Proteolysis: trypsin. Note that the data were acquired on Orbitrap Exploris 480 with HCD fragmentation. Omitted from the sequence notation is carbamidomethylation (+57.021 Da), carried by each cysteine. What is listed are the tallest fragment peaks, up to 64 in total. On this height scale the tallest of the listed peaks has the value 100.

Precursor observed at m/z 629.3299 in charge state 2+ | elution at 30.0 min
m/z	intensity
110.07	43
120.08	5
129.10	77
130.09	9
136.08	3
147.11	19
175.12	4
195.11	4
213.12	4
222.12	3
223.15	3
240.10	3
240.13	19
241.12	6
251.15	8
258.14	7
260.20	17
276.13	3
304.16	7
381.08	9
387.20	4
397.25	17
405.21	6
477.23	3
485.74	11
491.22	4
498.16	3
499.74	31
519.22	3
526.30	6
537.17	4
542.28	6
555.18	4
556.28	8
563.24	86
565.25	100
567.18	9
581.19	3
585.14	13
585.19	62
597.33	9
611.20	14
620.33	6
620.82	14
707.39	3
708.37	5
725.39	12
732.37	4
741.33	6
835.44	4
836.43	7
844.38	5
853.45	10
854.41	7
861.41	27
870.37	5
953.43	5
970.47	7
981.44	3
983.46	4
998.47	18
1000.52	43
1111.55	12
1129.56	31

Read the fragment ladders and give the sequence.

Taking the precursor at m/z 629.3299 with its charge of 2+, we get a neutral mass of 1256.645 Da.

The y-ion series, read from the C-terminus, with a start of 19.018 (water plus a proton):
y1 147.11: +128.09 = K
y2 260.20: +113.09 = L/I
y3 397.25: +137.05 = H
y4 526.30: +129.05 = perhaps E
y5 597.33: +71.03 = A
y6 725.39: +128.06 = Q
y7 853.45: +128.06 = Q
y8 1000.52: +147.07 = F
y9 1129.56: +129.04 = E
The whole peptide (MH+) lies 128.09 above the last y ion, matching K

b series, N-terminal end first, starting from the mass of a proton (1.007):
b2 258.14: +257.13 = perhaps A + W, or E + K, or R + T (order unknown)
b3 405.21: +147.07 = F
b? 732.37: +327.16 = residues not identified by this step
b? 861.41: +129.04 = perhaps E
b? 998.47: +137.06 = H
b? 1111.55: +113.08 = L/I
What is left from the last b ion to MH+ less water: 128.09 = K

What the steps support is KEFQQA<129.04>HLK; they leave the rest open. L is written for L/I.

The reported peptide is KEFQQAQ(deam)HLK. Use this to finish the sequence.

129.04 = Q(deam) (calculated 129.043)
Its calculated mass is 1256.651 Da, and the precursor gives 1256.645.

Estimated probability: 99%
Peak identities: y1-H2O at 129.10, y8 at 1000.52, imm(H) at 110.07, y9 at 1129.56, b8²⁺ at 499.74, b7 at 861.41, b2-H2O at 240.13, y1 at 147.11, b8 at 998.47, y3 at 397.25, y2 at 260.20, p-NH3²⁺ at 620.82, b9 at 1111.55, y6 at 725.39, y7 at 853.45, y5 at 597.33, y1-NH3 at 130.09, b9²⁺ at 556.28, int(HL) at 251.15, b2 at 258.14, y7-NH3 at 836.43, a8 at 970.47, y4 at 526.30, p-H2O²⁺ at 620.33, b2-NH3 at 241.12, b3 at 405.21, y6-NH3 at 708.37, imm(F) at 120.08, b7-NH3 at 844.38, b8-NH3²⁺ at 491.22, b3-H2O at 387.20, b6 at 732.37, int(FQ) at 276.13, int(HL-CO) at 223.15, b8-NH3 at 981.44